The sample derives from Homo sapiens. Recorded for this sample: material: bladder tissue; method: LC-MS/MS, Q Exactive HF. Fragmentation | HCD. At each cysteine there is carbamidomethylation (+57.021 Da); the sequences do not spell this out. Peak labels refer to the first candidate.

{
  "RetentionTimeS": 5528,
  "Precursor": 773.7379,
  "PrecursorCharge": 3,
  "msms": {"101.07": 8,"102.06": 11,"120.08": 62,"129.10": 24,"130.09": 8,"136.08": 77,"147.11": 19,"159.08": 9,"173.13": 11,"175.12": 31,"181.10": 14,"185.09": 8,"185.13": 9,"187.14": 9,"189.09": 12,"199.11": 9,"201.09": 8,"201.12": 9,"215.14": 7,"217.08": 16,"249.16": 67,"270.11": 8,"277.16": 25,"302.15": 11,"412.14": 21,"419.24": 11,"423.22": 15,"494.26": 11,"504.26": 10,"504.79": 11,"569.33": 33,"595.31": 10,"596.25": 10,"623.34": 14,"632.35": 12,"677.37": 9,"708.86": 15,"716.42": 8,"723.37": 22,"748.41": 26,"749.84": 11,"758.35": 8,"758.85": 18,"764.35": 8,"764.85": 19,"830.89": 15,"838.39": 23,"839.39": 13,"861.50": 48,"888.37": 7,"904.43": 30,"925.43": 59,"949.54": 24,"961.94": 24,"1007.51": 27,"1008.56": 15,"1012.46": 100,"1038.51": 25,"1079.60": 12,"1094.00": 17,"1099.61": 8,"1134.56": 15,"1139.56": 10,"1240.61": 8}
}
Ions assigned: y1 +K at 147.11, y3 +FE at 423.22, y4 +A at 494.26, y5 +T at 595.31, y7 +GA at 723.37, y8 +D at 838.39, y9 +S at 925.43, y10 +L at 1038.51, y11 +T at 1139.56, y12 +T at 1240.61, b2 +AL at 185.13, b7 at 677.37, b8 +A at 748.41, b9 +I at 861.50, b10 +F at 1008.56, b10++ at 504.79, b11 +A at 1079.60, y1-H2O at 129.10, y1-NH3 at 130.09, b13-H2O++ at 632.35, immonium Q at 101.07, immonium E at 102.06, immonium F at 120.08
Peptide candidates:
* ALVQHGAAIFATTLSDGATAFEK - 0.99
Mods: none
Chemical formula: C104H163N27O33
Monoisotopic mass: 2318.1907 Da
Precursor mass error: +0.5 ppm
Intensity explained: 36%
Cleavages seen: 15 of 22
From protein: RelA-associated inhibitor (PPP1R13L, Q8WUF5)
Residues: 711-733